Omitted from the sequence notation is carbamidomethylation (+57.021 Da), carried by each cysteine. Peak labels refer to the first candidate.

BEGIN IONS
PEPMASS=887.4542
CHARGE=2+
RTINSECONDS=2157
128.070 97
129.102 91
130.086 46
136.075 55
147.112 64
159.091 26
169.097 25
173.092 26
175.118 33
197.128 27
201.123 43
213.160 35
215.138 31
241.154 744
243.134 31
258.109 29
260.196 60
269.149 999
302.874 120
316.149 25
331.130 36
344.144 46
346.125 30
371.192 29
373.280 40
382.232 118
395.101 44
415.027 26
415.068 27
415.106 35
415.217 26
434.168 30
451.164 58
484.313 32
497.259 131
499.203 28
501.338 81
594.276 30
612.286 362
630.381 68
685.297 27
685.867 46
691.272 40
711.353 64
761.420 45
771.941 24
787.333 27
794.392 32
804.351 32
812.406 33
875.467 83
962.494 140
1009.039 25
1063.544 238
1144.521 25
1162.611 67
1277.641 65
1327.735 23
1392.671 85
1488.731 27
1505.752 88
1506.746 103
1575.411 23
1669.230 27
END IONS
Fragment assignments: 147.112 (y1+), 260.196 (y2+), 373.280 (y3+), 501.338 (y4+), 630.381 (y5+), 761.420 (y6+), 875.467 (y7+), 962.494 (y8+), 1063.544 (y9+), 1162.611 (y10+), 1277.641 (y11+), 1392.671 (y12+), 1505.752 (y13+), 269.149 (b2+), 382.232 (b3+), 497.259 (b4+), 612.286 (b5+), 711.353 (b6+), 812.406 (b7+), 1144.521 (b10+), 129.102 (y1-H2O+), 130.086 (y1-NH3+), 484.313 (y4-NH3+), 1488.731 (y13-NH3+), 594.276 (b5-H2O+), 794.392 (b7-H2O+), 241.154 (a2+), 201.123 (int. VT), 215.138 (int. EL-CO), 243.134 (int. EL), 258.109 (int. EQ), 316.149 (int. DVT), 344.144 (int. LDD), 371.192 (int. EQI), 434.168 (int. TSNM), 1506.746 (y13+ isotope)
Rank 1: [+26.0157]-LELDDVTSNMEQIIK (very likely)
Modified residues: an acetaldehyde adduct on the N-terminus; Calculated mass: 1772.8866 Da; Mass error: +4.1 ppm; Explained intensity: 80%; Neutral mass: 1772.894 Da

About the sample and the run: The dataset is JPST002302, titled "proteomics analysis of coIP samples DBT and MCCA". The sample was taken from Mus musculus. Proteolysis was carried out with trypsin. Setup: Q Exactive, HCD.